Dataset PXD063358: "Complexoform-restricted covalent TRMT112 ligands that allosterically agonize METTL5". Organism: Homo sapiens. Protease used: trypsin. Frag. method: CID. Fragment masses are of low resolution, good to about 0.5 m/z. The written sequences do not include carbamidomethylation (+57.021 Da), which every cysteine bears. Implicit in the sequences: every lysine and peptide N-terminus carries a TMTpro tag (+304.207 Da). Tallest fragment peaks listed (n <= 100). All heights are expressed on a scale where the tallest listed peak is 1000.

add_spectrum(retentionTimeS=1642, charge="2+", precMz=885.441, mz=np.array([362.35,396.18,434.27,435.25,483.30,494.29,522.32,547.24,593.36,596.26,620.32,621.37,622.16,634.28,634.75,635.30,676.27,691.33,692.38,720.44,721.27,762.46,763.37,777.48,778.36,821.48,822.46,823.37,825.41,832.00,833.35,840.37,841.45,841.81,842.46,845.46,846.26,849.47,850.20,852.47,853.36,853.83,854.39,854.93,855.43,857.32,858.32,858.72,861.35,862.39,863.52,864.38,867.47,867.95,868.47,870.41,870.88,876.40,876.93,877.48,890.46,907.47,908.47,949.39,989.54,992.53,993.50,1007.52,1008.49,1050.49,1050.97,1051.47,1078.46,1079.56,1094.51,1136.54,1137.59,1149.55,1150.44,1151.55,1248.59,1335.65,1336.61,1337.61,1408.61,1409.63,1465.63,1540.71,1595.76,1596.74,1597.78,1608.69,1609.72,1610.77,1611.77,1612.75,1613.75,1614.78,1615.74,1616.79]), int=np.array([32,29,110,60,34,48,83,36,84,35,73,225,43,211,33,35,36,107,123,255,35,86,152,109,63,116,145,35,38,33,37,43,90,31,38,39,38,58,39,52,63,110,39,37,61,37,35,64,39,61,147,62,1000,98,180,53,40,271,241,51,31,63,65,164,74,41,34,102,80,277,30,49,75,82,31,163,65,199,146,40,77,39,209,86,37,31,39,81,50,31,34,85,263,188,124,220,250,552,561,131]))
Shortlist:
- GCVVTSVESNSNGR (99%)
Modifications: only the fixed ones
Calculated mass: 1768.8699 Da
Intensity explained: 32%
Backbone bonds with an ion: 10 of 13
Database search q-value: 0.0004
Protein match: Pleckstrin (PLEK, P08567)
Residues: 294-307
Taxon: Homo sapiens
Matched peaks: {"362.35": "b1", "494.29": "a2", "522.32": "b2", "547.24": "y5", "593.36": "a3", "621.37": "b3", "634.28": "y6", "692.38": "a4", "720.44": "b4", "721.27": "b4 isotope", "763.37": "y7", "821.48": "b5", "845.46": "y8-17", "862.39": "y8", "876.40": "precursor-18^2+", "890.46": "b6-18", "908.47": "b6", "949.39": "y9", "989.54": "b7-18", "1007.52": "b7", "1008.49": "b7 isotope", "1050.49": "y10", "1136.54": "b8", "1137.59": "b8 isotope", "1149.55": "y11", "1150.44": "y11 isotope", "1248.59": "y12", "1408.61": "y13", "1409.63": "y13 isotope", "1595.76": "b13", "1596.74": "b13 isotope"}